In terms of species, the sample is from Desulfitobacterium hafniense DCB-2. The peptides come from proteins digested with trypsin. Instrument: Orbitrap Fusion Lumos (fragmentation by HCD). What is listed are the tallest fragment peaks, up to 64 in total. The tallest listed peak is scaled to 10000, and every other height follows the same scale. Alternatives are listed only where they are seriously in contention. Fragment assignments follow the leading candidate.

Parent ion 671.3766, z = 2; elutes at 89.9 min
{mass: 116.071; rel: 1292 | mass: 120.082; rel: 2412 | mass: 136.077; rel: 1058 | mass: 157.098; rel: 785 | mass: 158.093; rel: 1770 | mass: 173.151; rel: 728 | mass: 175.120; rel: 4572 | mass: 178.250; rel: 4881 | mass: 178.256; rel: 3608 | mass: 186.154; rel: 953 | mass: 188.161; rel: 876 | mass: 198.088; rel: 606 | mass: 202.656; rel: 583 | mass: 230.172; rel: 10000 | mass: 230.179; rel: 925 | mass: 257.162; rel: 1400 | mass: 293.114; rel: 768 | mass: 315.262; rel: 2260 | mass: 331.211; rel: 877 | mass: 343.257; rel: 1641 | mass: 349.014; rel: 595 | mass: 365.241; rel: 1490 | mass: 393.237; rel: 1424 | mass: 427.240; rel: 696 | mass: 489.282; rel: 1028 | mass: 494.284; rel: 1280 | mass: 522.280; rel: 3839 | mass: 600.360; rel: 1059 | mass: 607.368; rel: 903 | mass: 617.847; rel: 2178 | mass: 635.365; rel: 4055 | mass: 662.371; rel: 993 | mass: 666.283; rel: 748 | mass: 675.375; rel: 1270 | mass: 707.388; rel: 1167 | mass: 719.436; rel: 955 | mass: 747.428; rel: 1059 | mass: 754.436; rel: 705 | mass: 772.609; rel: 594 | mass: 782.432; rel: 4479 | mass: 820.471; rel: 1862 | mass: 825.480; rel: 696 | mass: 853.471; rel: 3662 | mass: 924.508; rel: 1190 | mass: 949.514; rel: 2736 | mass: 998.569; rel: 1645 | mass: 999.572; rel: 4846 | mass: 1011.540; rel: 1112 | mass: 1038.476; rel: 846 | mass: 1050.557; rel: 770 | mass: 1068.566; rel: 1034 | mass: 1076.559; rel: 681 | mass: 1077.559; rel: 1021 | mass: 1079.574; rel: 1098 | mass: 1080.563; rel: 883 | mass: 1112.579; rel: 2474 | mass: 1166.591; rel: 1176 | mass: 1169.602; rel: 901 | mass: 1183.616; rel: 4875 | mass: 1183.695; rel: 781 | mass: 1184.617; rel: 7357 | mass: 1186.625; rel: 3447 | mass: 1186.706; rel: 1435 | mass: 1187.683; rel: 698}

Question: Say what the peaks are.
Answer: 230.172 = tag ion | 175.120 = y1 | 782.432 = b4 | 635.365 = b3 | 522.280 = b2 | 853.471 = b5 | 949.514 = y9 | 120.082 = immonium F | 820.471 = y8 | 158.093 = y1-NH3 | 365.241 = a1 | 393.237 = b1 | 257.162 = y2-NH3 | 494.284 = a2 | 924.508 = b6 | 707.388 = y7 | 1011.540 = b7 | 136.077 = immonium Y | 1068.566 = b8 | 489.282 = y5 | 662.371 = parent-H2O++ | 607.368 = a3 | 331.211 = y3 | 1050.557 = b8-H2O | 754.436 = a4 | 825.480 = a5

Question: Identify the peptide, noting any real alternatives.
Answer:
1. [+229.1629]-YELFAASGVR, probability 0.99

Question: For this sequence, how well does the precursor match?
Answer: The m/z should be 671.3718 in theory, so the error is +7.1 ppm.

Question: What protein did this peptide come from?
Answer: Cell divisionFtsK/SpoIIIE (Dhaf_2954, B8FYQ4), residues 618 to 627.

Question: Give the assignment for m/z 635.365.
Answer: Ion b3 is the peak at m/z 635.365: the first 3 residues (YEL), charge 1+.